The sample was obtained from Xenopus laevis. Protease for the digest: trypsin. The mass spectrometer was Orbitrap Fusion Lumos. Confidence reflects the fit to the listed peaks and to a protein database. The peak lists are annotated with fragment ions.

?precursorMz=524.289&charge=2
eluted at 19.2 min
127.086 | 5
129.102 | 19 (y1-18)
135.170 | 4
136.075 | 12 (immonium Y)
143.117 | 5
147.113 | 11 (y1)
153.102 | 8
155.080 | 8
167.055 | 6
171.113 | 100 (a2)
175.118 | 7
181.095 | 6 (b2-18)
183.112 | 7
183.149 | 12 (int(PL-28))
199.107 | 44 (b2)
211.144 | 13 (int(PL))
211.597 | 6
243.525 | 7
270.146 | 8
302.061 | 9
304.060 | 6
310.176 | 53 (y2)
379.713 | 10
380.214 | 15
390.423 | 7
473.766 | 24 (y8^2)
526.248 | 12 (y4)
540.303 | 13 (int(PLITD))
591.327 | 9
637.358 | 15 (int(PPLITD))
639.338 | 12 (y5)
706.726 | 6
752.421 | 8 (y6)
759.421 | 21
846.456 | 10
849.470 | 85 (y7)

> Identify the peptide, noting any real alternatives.
TPPLITDYK
Conf.: 0.99
Also possible: none close

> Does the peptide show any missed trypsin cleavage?
No missed sites.

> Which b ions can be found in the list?
b2.